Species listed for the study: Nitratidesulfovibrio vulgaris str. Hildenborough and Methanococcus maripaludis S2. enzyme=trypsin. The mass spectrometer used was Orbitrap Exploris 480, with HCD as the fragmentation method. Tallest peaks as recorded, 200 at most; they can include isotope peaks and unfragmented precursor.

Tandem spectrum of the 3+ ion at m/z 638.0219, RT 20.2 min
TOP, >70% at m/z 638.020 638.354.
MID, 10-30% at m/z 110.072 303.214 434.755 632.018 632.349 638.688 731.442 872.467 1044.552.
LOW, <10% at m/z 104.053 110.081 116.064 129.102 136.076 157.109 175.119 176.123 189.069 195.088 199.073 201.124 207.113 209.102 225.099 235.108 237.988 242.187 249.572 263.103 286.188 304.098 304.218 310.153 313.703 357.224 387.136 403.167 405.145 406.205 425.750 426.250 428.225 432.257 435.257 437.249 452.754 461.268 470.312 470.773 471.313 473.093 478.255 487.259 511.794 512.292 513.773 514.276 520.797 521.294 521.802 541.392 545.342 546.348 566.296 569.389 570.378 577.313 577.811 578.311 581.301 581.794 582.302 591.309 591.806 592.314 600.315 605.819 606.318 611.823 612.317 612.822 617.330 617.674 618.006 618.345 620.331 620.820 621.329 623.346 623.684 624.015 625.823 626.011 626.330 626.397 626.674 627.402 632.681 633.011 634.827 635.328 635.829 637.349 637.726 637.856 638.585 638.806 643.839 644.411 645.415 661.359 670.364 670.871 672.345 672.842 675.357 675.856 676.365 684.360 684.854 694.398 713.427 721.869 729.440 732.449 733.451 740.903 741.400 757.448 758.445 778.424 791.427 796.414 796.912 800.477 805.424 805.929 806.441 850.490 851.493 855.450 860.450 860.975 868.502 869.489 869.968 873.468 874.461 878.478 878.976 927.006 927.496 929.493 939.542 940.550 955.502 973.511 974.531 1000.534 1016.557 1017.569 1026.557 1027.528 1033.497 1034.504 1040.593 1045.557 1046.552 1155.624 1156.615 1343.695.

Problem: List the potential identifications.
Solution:
* RTVIVGMDTAHSVLEKR [99%]

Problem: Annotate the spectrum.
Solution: 638.020 is prec^3, 638.354 is prec^3 iso1, 731.442 is y6, 638.688 is prec^3 iso2, 632.349 is prec-18^3 iso1, 1044.552 is b10, 632.018 is prec-18^3, 434.755 is y7^2, 110.072 is H immonium, 872.467 is b8, 303.214 is y2, 868.502 is y7, 634.827 is b12^2, 644.411 is y5, 591.309 is b11^2, 805.424 is b15^2, 175.119 is y1, 632.681 is prec-18^3 iso2, 520.797 is y9^2, 1045.557 is b10 iso1, 732.449 is y6 iso1, 545.342 is y4, 635.328 is b12^2 iso1, 805.929 is b15^2 iso1, 1016.557 is a10, 625.823 is b12-18^2, 873.468 is b8 iso1, 973.511 is b9, 684.360 is b13^2, 675.357 is b13-18^2, 591.806 is b11^2 iso1, 425.750 is y7-18^2, 435.257 is y7^2 iso1, 757.448 is b7, 939.542 is y8, 675.856 is b13-18^2 iso1, 626.397 is b6, 740.903 is b14^2, 470.312 is b4, 626.330 is b12-18^2 iso1, 521.294 is y9^2 iso1, 741.400 is b14^2 iso1, 869.968 is y16-17^2, 432.257 is y3, 955.502 is b9-18, 104.053 is M immonium, 796.414 is b15-18^2, 487.259 is b9^2, 633.011 is prec-18^3 iso3, 645.415 is y5 iso1, 1017.569 is a10 iso1, 511.794 is y9-18^2, 478.255 is b9-18^2, 878.478 is y16^2, 426.250 is y7-18^2 iso1, 672.345 is y12^2, 513.773 is b10-18^2, 304.218 is y2 iso1, 796.912 is b15-18^2 iso1, 1155.624 is y10, 878.976 is y16^2 iso1, 461.268 is y8-18^2, 1040.593 is y9, 758.445 is b7 iso1, 310.153 is internal TAH, 627.402 is b6 iso1, 546.348 is y4 iso1, 940.550 is y8 iso1, 850.490 is y7-18, 428.225 is b8-17^2, 1027.528 is b10-17, 225.099 is internal HS, 512.292 is y9-18^2 iso1, 286.188 is y2-17, 635.829 is b12^2 iso2, 672.842 is y12^2 iso1, 1046.552 is b10 iso2, 189.069 is internal GM, 713.427 is y6-18, 514.276 is b10-18^2 iso1, 209.102 is internal AH, 471.313 is b4 iso1, 304.098 is internal GMD, 313.703 is b6^2, 157.109 is y1-18, 851.493 is y7-18 iso1, 176.123 is y1 iso1, 733.451 is y6 iso2, 437.249 is internal HSVL, 403.167 is internal VGMD, 405.145 is internal GMDT, 778.424 is y14^2, 201.124 is internal TV, 357.224 is b3

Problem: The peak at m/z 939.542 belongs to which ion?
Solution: The ion observed at m/z 939.542 is y8. It represents the last 8 residues (AHSVLEKR), charge 1+.